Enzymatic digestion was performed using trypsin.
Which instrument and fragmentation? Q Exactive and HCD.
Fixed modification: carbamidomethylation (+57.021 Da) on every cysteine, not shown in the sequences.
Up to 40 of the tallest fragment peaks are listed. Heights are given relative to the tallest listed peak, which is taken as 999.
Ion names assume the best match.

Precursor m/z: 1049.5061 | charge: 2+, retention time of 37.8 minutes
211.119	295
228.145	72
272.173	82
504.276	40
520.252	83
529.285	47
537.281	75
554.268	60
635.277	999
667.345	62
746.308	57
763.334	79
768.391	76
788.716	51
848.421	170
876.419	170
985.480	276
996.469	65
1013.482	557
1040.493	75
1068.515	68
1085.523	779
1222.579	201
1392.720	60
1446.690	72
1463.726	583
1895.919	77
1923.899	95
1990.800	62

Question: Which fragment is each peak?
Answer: 635.277 -> b5, 1085.523 -> y9, 1463.726 -> y13, 1013.482 -> b9, 211.119 -> b2-NH3, 985.480 -> a9, 1222.579 -> y10, 876.419 -> b8, 848.421 -> a8, 1923.899 -> b17, 520.252 -> b4, 763.334 -> b7, 768.391 -> y6, 1040.493 -> p-H2O 2+, 228.145 -> b2, 1446.690 -> y13-NH3, 1068.515 -> y9-NH3, 667.345 -> y5, 746.308 -> b7-NH3, 504.276 -> y4

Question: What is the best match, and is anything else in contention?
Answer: ARYEDAGLHPGYTYSLER [0.99]

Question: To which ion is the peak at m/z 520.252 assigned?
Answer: The ion b4 gives the peak at m/z 520.252; it corresponds to the first 4 residues (ARYE), charge 1+.

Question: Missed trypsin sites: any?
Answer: Missed sites: 1, after R2.